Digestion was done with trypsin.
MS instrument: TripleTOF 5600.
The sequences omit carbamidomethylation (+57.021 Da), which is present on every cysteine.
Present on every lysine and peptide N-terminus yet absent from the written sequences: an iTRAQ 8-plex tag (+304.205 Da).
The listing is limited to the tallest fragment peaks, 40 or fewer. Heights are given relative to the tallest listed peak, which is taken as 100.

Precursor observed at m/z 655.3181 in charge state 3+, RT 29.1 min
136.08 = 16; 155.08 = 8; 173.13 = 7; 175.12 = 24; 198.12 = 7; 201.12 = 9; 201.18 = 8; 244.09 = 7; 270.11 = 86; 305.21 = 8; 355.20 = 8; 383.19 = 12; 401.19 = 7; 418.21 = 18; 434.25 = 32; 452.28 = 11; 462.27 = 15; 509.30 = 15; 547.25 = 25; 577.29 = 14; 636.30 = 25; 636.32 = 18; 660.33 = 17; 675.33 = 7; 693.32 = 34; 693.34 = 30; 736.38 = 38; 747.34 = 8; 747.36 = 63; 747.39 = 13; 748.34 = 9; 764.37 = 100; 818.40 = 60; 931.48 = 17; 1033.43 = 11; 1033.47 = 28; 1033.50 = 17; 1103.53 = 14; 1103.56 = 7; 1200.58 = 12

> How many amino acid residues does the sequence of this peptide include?
Length: 16 residues.

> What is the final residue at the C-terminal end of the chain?
Arginine, symbol R.

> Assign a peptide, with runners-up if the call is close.
ESDGAPGDLASLENER
Certainty: 99%

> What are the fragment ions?
155.08 int(PG)
173.13 int(SL-28)
175.12 y1
201.12 int(SL)
244.09 int(EN)
270.11 int(PGD)
305.21 whole tag
383.19 int(PGDL)
401.19 y7-17(2+)
418.21 y3
434.25 b1
547.25 y4
636.32 b3
660.33 y5
675.33 b4-18
693.34 b4
736.38 a5
747.36 y6
764.37 b5
818.40 y7
931.48 y8
1033.47 b8
1103.53 y10
1200.58 y11

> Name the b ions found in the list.
b1, b3, b4, b5 and b8.

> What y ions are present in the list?
y1, y3, y4, y5, y6, y7, y8, y10 and y11.